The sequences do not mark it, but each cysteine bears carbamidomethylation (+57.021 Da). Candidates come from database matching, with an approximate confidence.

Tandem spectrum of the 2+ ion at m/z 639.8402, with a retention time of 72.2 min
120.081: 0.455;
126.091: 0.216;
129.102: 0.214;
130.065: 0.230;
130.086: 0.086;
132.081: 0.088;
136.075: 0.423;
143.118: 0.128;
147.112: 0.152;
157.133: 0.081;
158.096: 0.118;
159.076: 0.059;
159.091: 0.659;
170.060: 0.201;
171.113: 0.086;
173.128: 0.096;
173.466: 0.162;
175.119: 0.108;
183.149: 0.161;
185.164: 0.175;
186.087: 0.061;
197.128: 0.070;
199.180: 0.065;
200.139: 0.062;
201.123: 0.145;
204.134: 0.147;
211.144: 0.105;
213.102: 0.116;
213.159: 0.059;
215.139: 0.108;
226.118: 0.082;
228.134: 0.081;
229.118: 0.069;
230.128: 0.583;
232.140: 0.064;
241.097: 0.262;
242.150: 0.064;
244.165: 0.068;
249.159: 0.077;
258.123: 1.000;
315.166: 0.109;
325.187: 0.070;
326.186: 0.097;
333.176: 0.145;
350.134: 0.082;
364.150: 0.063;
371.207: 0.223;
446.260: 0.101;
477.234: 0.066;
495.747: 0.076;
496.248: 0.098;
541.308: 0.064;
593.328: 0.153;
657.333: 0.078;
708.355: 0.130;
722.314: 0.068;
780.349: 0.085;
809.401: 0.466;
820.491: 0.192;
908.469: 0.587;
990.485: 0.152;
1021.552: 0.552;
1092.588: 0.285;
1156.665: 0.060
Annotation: imm. F (120.08), y1-H2O (129.10), y1-NH3 (130.09), y1 (147.11), imm. W (159.09), int. LV-CO (185.16), y2 (204.13), int. LV (213.16), a2 (230.13), b2 (258.12), y3-H2O (315.17), y3 (333.18), int. SEF (364.15), b3 (371.21), y4 (446.26), int. SEFI (477.23), y5 (593.33), y7 (809.40), y8 (908.47), y9 (1021.55), y10 (1092.59)
Top hit: WALVSEFIEGK 0.45; alternatively WAIVTDFIEGK 0.45
Precursor neutral mass: 1277.666 Da

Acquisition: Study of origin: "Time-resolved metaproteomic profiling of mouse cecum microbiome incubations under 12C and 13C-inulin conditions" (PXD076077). Digestion: trypsin. Acquired on Orbitrap Fusion with HCD.